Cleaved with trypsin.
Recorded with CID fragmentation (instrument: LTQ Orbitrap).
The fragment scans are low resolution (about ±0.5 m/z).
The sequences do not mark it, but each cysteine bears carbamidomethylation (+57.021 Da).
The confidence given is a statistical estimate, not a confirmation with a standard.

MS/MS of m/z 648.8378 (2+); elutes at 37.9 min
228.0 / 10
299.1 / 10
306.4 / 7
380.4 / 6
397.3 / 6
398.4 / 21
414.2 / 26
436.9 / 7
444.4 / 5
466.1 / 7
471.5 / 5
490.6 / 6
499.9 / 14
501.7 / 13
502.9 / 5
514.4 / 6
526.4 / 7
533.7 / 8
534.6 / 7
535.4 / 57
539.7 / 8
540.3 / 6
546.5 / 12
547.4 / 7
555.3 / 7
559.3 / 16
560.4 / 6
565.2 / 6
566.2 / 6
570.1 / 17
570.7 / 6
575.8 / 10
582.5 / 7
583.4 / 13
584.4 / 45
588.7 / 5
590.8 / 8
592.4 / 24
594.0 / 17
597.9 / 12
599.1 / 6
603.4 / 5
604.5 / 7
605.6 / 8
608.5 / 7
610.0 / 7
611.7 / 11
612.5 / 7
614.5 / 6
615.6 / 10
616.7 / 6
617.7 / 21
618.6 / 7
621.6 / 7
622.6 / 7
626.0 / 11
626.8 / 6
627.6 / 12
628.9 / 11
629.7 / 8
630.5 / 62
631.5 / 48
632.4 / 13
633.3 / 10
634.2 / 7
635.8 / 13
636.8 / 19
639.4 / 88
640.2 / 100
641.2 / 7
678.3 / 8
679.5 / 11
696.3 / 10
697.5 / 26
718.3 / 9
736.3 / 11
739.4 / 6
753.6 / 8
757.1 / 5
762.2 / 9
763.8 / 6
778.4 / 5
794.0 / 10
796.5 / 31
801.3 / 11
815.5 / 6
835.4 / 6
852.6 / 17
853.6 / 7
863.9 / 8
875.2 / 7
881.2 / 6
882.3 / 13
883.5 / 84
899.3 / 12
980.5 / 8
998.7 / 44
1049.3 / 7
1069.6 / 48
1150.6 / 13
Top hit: LNADSVLWGGHK (99%)
Mods: none; Elemental formula: C58H89N17O17; Matched intensity: 39%; Bond coverage: 9 of 11; Observed mass: 1295.661 Da; Residues whose order the peaks leave open: G9-H11
Fragment annotation:
398.4	y4
584.4	y5
697.5	y6
796.5	y7
883.5	y8
998.7	y9
499.9	y9(2+)
1069.6	y10
535.4	y10(2+)
592.4	y11(2+)
299.1	b3
414.2	b4
1150.6	b11
679.5	y6-H2O
397.3	b4-NH3
583.4	b6-NH3
640.2	parent-H2O(2+)